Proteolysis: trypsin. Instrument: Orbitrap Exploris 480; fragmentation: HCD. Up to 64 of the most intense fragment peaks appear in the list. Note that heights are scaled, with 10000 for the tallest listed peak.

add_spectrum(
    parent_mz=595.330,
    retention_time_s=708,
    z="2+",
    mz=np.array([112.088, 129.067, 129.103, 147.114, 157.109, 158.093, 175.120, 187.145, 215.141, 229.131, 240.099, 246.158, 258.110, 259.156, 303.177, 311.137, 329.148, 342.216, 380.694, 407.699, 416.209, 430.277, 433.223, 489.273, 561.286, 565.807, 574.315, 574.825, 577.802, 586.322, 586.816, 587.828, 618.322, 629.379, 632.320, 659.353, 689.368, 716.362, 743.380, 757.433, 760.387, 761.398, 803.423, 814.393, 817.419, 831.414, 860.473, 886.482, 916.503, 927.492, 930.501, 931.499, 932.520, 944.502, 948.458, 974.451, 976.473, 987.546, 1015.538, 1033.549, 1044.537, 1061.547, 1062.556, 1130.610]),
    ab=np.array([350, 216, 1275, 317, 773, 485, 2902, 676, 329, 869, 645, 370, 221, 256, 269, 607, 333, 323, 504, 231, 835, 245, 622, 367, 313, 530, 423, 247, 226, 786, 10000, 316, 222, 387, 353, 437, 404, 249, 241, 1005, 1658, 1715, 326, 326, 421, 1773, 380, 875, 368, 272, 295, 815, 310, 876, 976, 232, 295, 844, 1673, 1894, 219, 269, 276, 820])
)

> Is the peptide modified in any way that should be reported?
No modification to report.

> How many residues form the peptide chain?
It contains 10 residues.

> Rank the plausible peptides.
RFEQAQALAR - near certain, 99%

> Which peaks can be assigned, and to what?
precursor-NH3++ 586.816 | y1 175.120 | y9 1033.549 | b7 831.414 | b9 1015.538 | b6 760.387 | y7 757.433 | b8 944.502 | y8 886.482 | y2-NH3 229.131 | a9 987.546 | b7++ 416.209 | precursor-H2O++ 586.322 | y1-H2O 157.109 | internal-EQ-H2O 240.099 | b3 433.223 | internal-EQA-H2O 311.137 | b6++ 380.694 | y1-NH3 158.093 | y6 629.379 | y2 246.158 | a8 916.503 | b5 632.320 | immonium R-NH3 112.088 | internal-EQA 329.148 | b7-NH3 814.393 | a7 803.423 | y3-NH3 342.216 | b4 561.286 | y4 430.277 | b7-NH3++ 407.699 | internal-EQ 258.110

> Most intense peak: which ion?
The ion observed at m/z 586.816 is precursor-NH3++. It represents the whole peptide after loss of ammonia.

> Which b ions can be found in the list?
b3, b4, b5, b6, b7, b8 and b9.

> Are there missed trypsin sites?
Count: 1. Location: after R1.

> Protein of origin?
Shikimate dehydrogenase (NADP(+)) (aroE, A0A4P6HRF8, Solidesulfovibrio carbinolicus), residues 149 to 158.